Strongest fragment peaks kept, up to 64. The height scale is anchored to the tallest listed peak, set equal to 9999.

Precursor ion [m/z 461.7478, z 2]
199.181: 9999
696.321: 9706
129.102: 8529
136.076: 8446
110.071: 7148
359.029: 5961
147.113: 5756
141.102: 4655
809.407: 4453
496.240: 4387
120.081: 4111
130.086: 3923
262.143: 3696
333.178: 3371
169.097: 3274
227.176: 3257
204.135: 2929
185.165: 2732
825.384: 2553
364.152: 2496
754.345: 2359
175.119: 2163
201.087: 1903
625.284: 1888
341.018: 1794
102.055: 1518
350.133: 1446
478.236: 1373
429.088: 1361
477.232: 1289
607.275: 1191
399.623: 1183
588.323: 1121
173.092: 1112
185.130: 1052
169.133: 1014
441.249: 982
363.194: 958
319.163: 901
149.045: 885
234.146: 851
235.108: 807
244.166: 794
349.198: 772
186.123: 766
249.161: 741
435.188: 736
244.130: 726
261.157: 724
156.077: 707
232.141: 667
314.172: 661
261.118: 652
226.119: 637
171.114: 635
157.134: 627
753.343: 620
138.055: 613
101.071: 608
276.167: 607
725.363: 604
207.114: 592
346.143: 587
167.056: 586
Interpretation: ILAEYADK
Estimated probability: 99%
Other candidates: none found
Monoisotopic mass: 921.4807 Da
Mass error: +0.3 ppm
Matched intensity: 59%
Cleavages seen: 7 of 7
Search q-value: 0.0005
Source protein: UDP-glucose:glycoprotein glucosyltransferase (A0A8R2R505)
Location: 210-217
Protein's organism: Bombyx mori
Neutral mass: 921.481 Da
Peak identities: y1+ = 147.113; y2+ = 262.143; y3+ = 333.178; y4+ = 496.240; y5+ = 625.284; y6+ = 696.321; y7+ = 809.407; b2+ = 227.176; y1-H2O+ = 129.102; y1-NH3+ = 130.086; y2-H2O+ = 244.130; y4-H2O+ = 478.236; y5-H2O+ = 607.275; a2+ = 199.181; int LA-CO = 157.134; int AE-CO = 173.092; int LA = 185.130; int AE = 201.087; int YA-CO = 207.114; int YA = 235.108; int LAE = 314.172; int AEY-H2O = 346.143; int YAD = 350.133; int AEY = 364.152; int AEYA = 435.188; int LAEY = 477.232; E immonium = 102.055; Y immonium = 136.076

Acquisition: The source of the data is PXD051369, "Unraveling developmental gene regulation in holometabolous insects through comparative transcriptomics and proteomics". Species of origin: Bombyx mori. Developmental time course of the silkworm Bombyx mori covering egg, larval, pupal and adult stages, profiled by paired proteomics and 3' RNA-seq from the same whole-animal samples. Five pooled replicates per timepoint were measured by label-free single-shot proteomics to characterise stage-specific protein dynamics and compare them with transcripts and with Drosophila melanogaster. The protease here was trypsin. Precursors were fragmented using HCD; instrument: Orbitrap Exploris 480.